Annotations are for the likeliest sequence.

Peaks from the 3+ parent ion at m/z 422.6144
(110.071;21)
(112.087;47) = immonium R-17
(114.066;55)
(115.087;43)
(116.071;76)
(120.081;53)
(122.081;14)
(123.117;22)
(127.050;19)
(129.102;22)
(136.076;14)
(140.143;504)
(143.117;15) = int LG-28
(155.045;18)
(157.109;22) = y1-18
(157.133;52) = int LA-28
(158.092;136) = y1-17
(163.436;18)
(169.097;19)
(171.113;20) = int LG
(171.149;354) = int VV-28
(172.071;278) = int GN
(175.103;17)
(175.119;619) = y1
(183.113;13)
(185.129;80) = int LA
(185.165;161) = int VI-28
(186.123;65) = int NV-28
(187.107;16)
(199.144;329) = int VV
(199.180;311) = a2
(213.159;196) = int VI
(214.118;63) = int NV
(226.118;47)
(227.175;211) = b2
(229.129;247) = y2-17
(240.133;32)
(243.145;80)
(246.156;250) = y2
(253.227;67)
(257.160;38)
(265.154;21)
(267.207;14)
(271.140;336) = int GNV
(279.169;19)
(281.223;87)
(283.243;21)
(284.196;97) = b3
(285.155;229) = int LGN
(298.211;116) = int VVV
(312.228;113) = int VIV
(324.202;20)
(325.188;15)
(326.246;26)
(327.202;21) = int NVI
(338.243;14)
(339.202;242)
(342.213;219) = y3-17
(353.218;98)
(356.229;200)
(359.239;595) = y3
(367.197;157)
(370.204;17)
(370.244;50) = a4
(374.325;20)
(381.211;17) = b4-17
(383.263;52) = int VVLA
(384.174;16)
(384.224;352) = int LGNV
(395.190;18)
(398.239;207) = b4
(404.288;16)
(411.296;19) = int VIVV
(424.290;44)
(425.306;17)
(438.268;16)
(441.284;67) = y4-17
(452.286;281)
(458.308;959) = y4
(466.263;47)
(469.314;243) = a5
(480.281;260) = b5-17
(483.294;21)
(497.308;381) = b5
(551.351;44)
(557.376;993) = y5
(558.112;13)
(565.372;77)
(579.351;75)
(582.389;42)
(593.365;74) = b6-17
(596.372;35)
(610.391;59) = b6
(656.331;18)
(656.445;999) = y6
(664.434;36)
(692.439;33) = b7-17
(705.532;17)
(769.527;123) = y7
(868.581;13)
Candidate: LLGNVIVVVLAR
Confidence: weak
Could also be: LLGNVLVVVLAR, weak
I/L variants: identical fragment masses.
Measured neutral mass: 1264.821 Da

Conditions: Species of origin: Sus scrofa domesticus. The proteins were cleaved with trypsin. Run on Q Exactive.